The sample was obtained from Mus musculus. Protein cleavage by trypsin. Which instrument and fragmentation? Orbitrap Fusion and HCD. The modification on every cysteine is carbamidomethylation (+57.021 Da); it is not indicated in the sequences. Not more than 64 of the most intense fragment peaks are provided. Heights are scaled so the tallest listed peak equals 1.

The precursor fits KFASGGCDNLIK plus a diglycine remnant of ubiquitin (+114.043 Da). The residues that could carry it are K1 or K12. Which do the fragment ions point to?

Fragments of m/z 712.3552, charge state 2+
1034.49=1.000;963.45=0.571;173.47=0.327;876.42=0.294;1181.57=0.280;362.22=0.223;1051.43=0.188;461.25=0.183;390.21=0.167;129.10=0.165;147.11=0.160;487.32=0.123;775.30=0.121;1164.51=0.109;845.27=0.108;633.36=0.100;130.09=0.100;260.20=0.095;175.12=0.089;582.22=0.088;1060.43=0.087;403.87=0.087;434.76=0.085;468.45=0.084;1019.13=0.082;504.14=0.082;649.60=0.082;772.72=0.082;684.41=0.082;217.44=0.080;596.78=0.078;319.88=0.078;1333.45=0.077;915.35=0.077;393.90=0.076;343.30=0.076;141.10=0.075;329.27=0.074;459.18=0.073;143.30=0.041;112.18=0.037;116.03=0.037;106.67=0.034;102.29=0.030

A modification at K1 accounts for y9 at 963.45, y10 at 1034.49 and y11 at 1181.57, whereas one at K12 does not. The modification is located at K1, i.e. K[GG]FASGGCDNLIK.

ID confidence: confident
Ions assigned: y1 = 147.11; y2 = 260.20; y4 = 487.32; y8 = 876.42; y9 = 963.45; y10 = 1034.49; y11 = 1181.57; b2 = 390.21; b3 = 461.25; b9 = 1051.43; b10 = 1164.51; y1-H2O = 129.10; y1-NH3 = 130.09; a2 = 362.22